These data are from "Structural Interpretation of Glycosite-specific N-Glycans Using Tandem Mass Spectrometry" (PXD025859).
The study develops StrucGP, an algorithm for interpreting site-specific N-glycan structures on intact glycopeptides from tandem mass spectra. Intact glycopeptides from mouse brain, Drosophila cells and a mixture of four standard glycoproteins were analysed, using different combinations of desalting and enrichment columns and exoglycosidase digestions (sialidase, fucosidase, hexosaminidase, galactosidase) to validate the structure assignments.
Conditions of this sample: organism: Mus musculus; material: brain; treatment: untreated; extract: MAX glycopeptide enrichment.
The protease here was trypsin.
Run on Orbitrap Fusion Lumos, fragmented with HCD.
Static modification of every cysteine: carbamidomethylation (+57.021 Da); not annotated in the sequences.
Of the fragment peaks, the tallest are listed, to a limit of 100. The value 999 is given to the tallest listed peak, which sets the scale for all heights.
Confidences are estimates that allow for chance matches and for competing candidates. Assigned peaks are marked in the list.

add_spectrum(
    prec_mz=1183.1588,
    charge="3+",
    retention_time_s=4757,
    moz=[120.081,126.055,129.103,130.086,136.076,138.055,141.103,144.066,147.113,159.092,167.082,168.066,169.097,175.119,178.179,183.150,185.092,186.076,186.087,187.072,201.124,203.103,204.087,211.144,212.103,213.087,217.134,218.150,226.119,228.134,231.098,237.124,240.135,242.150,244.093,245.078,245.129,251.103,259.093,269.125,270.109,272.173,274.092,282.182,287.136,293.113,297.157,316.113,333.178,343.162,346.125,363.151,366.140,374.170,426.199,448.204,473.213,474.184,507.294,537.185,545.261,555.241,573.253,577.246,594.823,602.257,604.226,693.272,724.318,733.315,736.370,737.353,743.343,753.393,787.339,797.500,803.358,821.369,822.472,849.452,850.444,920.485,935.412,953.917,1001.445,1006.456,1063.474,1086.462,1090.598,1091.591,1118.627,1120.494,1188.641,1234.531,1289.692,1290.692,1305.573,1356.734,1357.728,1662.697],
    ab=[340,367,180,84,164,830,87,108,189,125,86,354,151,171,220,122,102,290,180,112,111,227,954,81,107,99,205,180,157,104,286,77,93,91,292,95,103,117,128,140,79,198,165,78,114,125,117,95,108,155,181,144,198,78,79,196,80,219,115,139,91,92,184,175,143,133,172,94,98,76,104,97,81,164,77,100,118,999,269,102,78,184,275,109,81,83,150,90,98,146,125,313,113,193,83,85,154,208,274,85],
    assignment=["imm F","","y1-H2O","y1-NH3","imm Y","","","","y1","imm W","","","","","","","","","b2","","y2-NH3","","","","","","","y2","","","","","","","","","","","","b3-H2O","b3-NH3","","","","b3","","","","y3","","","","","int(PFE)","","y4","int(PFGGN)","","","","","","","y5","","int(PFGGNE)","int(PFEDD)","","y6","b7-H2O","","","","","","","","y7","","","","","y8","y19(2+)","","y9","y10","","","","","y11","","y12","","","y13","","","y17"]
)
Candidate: GQTYATEWSDDESGNPFGGNEANGGANPFEDDAK (high, 99%)
Calculated monoisotopic mass: 3546.4356 Da
Precursor error: +5.3 ppm
Matched intensity: 32%
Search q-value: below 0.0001
Protein: Protein kinase C and casein kinase substrate in neurons protein 1 (Pacsin1, Q61644)
Measured neutral mass: 3546.455 Da